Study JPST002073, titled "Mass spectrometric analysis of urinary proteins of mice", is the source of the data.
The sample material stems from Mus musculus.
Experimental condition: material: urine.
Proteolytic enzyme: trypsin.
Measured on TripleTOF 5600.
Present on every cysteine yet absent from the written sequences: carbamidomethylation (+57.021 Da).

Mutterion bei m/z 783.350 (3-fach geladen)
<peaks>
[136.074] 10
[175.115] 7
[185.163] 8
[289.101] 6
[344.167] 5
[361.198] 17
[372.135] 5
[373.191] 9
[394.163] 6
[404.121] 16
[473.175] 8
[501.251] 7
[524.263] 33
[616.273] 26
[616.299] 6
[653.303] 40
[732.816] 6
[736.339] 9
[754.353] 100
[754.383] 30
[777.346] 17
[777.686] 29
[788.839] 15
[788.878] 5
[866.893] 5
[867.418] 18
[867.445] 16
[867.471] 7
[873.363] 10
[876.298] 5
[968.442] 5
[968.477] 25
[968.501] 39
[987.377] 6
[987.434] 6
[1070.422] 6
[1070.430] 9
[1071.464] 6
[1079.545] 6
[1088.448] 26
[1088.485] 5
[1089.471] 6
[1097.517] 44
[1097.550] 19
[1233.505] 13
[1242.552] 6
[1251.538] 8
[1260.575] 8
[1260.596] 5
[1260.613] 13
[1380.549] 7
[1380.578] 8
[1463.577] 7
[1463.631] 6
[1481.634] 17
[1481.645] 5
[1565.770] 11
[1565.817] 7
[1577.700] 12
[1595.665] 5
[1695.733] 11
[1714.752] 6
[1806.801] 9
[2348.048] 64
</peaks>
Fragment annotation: y2 +WR (361.198), y3 +Y (524.263), y4 +E (653.303), y5 +T (754.353), y6 +L (867.445), y7 +T (968.477), y8 +E (1097.517), y9 +Y (1260.596), y13++ (866.893), b3 +LVC (373.191), b4 +Q (501.251), b5 +D (616.273), b7 +PC (873.363), b9 +NT (1088.448), b10 +Y (1251.538), b11 +E (1380.549), b14 +TLT (1695.733), y2-NH3 (344.167), y5-H2O (736.339), y13-H2O (1714.752), b9-H2O (1070.430), b10-H2O (1233.505), b12-H2O (1463.577), b15-H2O (1806.801), a2 (185.163), p-H2O+++ (777.346), p-NH3+++ (777.686), p (2348.048), int(PCN) (372.135), int(TYE) (394.163), int(CQD) (404.121), imm(Y) (136.074)
Proposed peptide: LVCQDPCNTYETLTEYWR
How sure: 99%
Close rivals: none found
Modified residues: only the fixed ones; Monoisotopic mass: 2347.0249 Da; Explained intensity: 66%; Precursor neutral mass: 2347.028 Da; Order not shown by the fragments: L1-C3, P6-C7, N8-T9, W17-R18